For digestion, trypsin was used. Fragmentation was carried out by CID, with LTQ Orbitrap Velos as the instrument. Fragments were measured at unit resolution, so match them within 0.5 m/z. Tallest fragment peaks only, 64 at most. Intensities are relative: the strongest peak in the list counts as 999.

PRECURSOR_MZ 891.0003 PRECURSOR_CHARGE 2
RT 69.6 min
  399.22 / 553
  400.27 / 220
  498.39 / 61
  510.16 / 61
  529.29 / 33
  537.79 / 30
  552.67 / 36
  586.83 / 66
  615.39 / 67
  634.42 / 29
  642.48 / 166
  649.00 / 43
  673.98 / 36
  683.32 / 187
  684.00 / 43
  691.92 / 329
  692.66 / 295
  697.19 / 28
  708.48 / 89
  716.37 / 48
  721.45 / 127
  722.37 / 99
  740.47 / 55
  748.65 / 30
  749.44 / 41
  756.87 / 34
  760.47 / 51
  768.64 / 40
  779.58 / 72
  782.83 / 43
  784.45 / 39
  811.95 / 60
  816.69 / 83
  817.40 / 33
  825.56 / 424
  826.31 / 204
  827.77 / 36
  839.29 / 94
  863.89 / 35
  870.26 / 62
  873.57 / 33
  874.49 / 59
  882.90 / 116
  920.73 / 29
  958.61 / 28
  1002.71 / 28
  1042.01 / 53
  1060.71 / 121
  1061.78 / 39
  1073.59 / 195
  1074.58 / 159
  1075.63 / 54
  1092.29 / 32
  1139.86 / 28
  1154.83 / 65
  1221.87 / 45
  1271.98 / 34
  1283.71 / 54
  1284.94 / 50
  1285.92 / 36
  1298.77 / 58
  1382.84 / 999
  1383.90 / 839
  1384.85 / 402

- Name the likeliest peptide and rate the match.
  1. RPQQPNPPSAPLVPGLL, probability 98%

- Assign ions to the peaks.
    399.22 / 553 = y4
  400.27 / 220 = unknown
  498.39 / 61 = y5
  510.16 / 61 = unknown
  529.29 / 33 = unknown
  537.79 / 30 = unknown
  552.67 / 36 = unknown
  586.83 / 66 = unknown
  615.39 / 67 = unknown
  634.42 / 29 = unknown
  642.48 / 166 = b12^2
  649.00 / 43 = unknown
  673.98 / 36 = unknown
  683.32 / 187 = unknown
  684.00 / 43 = unknown
  691.92 / 329 = b13^2
  692.66 / 295 = unknown
  697.19 / 28 = unknown
  708.48 / 89 = y7
  716.37 / 48 = unknown
  721.45 / 127 = b6
  722.37 / 99 = unknown
  740.47 / 55 = unknown
  748.65 / 30 = unknown
  749.44 / 41 = unknown
  756.87 / 34 = unknown
  760.47 / 51 = unknown
  768.64 / 40 = unknown
  779.58 / 72 = y8
  782.83 / 43 = unknown
  784.45 / 39 = unknown
  811.95 / 60 = unknown
  816.69 / 83 = b16-H2O^2
  817.40 / 33 = unknown
  825.56 / 424 = b16^2
  826.31 / 204 = unknown
  827.77 / 36 = unknown
  839.29 / 94 = unknown
  863.89 / 35 = unknown
  870.26 / 62 = unknown
  873.57 / 33 = unknown
  874.49 / 59 = unknown
  882.90 / 116 = precursor-NH3^2
  920.73 / 29 = unknown
  958.61 / 28 = unknown
  1002.71 / 28 = b9
  1042.01 / 53 = unknown
  1060.71 / 121 = y11
  1061.78 / 39 = y11 M+1
  1073.59 / 195 = b10
  1074.58 / 159 = b10 M+1
  1075.63 / 54 = unknown
  1092.29 / 32 = unknown
  1139.86 / 28 = unknown
  1154.83 / 65 = unknown
  1221.87 / 45 = unknown
  1271.98 / 34 = unknown
  1283.71 / 54 = b12
  1284.94 / 50 = unknown
  1285.92 / 36 = unknown
  1298.77 / 58 = unknown
  1382.84 / 999 = b13
  1383.90 / 839 = b13 M+1
  1384.85 / 402 = unknown